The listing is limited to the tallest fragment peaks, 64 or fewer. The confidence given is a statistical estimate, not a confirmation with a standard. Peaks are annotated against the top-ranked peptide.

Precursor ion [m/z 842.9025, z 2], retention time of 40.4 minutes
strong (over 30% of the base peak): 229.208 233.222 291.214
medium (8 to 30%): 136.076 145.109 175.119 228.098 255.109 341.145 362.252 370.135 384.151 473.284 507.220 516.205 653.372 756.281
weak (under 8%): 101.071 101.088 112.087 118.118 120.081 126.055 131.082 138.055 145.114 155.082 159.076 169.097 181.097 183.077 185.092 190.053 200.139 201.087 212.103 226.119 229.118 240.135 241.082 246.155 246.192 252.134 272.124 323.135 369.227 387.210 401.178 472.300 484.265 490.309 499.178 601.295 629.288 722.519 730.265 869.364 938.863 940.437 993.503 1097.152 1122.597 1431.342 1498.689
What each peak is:
* 291.21 = y1
* 362.25 = y2
* 490.31 = y3
* 653.37 = y4
* 190.05 = b1
* 472.30 = y3-H2O
* 473.28 = y3-NH3
* 241.08 = b2-CH4SO
* 756.28 = b6-CH4SO
* 869.36 = b7-CH4SO
* 401.18 = internal-DRE
* 516.21 = internal-DDRE
* 101.07 = imm Q
* 112.09 = imm R-NH3
* 136.08 = imm Y
* 145.11 = intact tag
Match: (ac)-M(ox)DDREDLVYQAK(itraq4) [0.90]
Formula: C68[13C]3H113N18[15N]O26S; Monoisotopic mass: 1683.7896 Da; Intensity explained: 32%; Backbone bonds with an ion: 5 of 11; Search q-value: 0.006; Source protein: 14-3-3 protein epsilon (Ywhae, P62259); Location: 1-12; Protein's organism: Mus musculus; Observed mass: 1683.790 Da; Order taken from the database: D2-V8

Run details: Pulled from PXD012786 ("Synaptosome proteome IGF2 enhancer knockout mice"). Source species: Mus musculus. The sample: strain: 129S1 background; material: striatal synaptosomes; itraq channels: wild type and Igf2 enhancer knockout striatum pools. The digest was prepared with trypsin. The mass spectrometer was Q Exactive.